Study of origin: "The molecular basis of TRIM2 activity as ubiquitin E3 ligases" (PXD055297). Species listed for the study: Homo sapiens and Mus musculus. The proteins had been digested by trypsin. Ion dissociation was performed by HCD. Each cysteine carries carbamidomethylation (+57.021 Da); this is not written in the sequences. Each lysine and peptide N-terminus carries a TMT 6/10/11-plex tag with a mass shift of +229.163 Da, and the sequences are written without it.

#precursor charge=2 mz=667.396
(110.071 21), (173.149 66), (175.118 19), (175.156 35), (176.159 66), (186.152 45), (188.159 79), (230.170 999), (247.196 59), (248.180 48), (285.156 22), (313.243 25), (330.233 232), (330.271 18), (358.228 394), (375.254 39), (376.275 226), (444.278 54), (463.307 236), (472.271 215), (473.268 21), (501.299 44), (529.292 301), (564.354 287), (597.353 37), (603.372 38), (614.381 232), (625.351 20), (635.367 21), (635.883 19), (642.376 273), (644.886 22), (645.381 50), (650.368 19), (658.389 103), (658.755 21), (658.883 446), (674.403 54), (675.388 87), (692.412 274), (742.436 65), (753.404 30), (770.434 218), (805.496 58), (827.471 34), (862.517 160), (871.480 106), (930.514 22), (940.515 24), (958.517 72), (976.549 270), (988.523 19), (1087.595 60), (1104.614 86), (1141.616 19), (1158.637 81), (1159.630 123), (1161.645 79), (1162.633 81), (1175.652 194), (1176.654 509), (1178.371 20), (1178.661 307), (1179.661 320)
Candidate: QNGIQTSK, probability 99%
Molecular formula: C51[13C]8H102N14[15N]2O18; Monoisotopic mass: 1332.7767 Da; Explained intensity: 64%; Cleavages seen: 7 of 7; Precursor neutral mass: 1332.777 Da; Residues the ladder does not order: none
Identified fragments:
(110.071 21) (unassigned), (173.149 66) (unassigned), (175.118 19) (unassigned), (175.156 35) (unassigned), (176.159 66) (unassigned), (186.152 45) (unassigned), (188.159 79) (unassigned), (230.170 999) (whole tag), (247.196 59) (unassigned), (248.180 48) (unassigned), (285.156 22) (int. NGI), (313.243 25) (unassigned), (330.233 232) (a1), (330.271 18) (unassigned), (358.228 394) (b1), (375.254 39) (unassigned), (376.275 226) (y1), (444.278 54) (a2), (463.307 236) (y2), (472.271 215) (b2), (473.268 21) (unassigned), (501.299 44) (a3), (529.292 301) (b3), (564.354 287) (y3), (597.353 37) (unassigned), (603.372 38) (unassigned), (614.381 232) (a4), (625.351 20) (b4-NH3), (635.367 21) (unassigned), (635.883 19) (unassigned), (642.376 273) (b4), (644.886 22) (unassigned), (645.381 50) (unassigned), (650.368 19) (unassigned), (658.389 103) (precursor-H2O++), (658.755 21) (unassigned), (658.883 446) (precursor-NH3++), (674.403 54) (y4-H2O), (675.388 87) (y4-NH3), (692.412 274) (y4), (742.436 65) (a5), (753.404 30) (b5-NH3), (770.434 218) (b5), (805.496 58) (y5), (827.471 34) (unassigned), (862.517 160) (y6), (871.480 106) (b6), (930.514 22) (a7), (940.515 24) (unassigned), (958.517 72) (b7), (976.549 270) (unassigned), (988.523 19) (unassigned), (1087.595 60) (unassigned), (1104.614 86) (unassigned), (1141.616 19) (unassigned), (1158.637 81) (unassigned), (1159.630 123) (unassigned), (1161.645 79) (unassigned), (1162.633 81) (unassigned), (1175.652 194) (unassigned), (1176.654 509) (unassigned), (1178.371 20) (unassigned), (1178.661 307) (unassigned), (1179.661 320) (unassigned)